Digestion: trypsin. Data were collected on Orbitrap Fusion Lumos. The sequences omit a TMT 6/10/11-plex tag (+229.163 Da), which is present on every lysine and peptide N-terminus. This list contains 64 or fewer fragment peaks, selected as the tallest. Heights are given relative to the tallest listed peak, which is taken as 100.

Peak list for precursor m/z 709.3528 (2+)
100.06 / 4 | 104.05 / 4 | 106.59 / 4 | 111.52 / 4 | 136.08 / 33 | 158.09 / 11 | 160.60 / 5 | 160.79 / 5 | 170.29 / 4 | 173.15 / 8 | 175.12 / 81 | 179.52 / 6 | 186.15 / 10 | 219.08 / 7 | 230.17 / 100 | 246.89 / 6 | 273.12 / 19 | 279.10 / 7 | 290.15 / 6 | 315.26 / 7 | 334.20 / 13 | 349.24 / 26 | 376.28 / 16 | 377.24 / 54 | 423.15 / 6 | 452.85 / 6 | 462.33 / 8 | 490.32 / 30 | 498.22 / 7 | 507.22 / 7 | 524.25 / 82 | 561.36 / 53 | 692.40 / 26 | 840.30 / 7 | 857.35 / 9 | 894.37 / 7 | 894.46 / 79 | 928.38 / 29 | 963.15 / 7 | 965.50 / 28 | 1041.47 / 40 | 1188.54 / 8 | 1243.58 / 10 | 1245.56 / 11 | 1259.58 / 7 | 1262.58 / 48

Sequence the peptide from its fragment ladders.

The precursor m/z of 709.3528 at charge 2+ translates to a neutral mass of 1416.691 Da.

We read the y series from the C-terminus, starting from water plus a proton (19.018):
y1 175.12: +156.10 = R
y2 290.15: +115.03 = D
y4 524.25: +234.10 = maybe A + Y, or F + S, or H + P; order not shown
y(n) 857.35: +333.10 = maybe M(+15.99) + W; order not shown
y(n) 928.38: +71.03 = A
y(n) 1041.47: +113.09 = L/I
What remains between the final y ion and the whole peptide (MH+)? 376.23 = F with the terminal +229.16

b ladder as read from the N-terminus, with a proton (1.007) as the base:
b1 377.24: +376.23 = F with the terminal +229.16
b2 490.32: +113.08 = L/I
b3 561.36: +71.04 = A
b4 692.40: +131.04 = M
b6 894.46: +202.06 = maybe A + M, or C + V, or D + S; order not shown
b7 965.50: +71.04 = A
b9 1243.58: +278.08 = maybe D + Y, or M + M(+15.99); order not shown
Step from the final b ion to the whole peptide (MH+ - H2O): 156.11 = R

The complement of y 290.15 lies 163.06 from b 965.50: Y

From these steps alone: FLAM<gap 202.06>AYDR. Mass does not tell L from I, so L stands for either.

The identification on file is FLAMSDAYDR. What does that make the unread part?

202.06 = SD (calculated 202.059)
The whole peptide comes to 1416.691 Da, against 1416.691 measured.

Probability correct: 99%
Peak assignments: 230.17 whole tag; 524.25 y(4)+; 175.12 y(1)+; 894.46 b(6)+; 377.24 b(1)+; 561.36 b(3)+; 1041.47 y(9)+; 136.08 imm(Y); 490.32 b(2)+; 928.38 y(8)+; 965.50 b(7)+; 692.40 b(4)+; 349.24 a(1)+; 273.12 y(2)-NH3+; 158.09 y(1)-NH3+; 1243.58 b(9)+; 857.35 y(7)+; 462.33 a(2)+; 507.22 y(4)-NH3+; 279.10 internal-YD; 219.08 internal-MS; 290.15 y(2)+; 104.05 imm(M)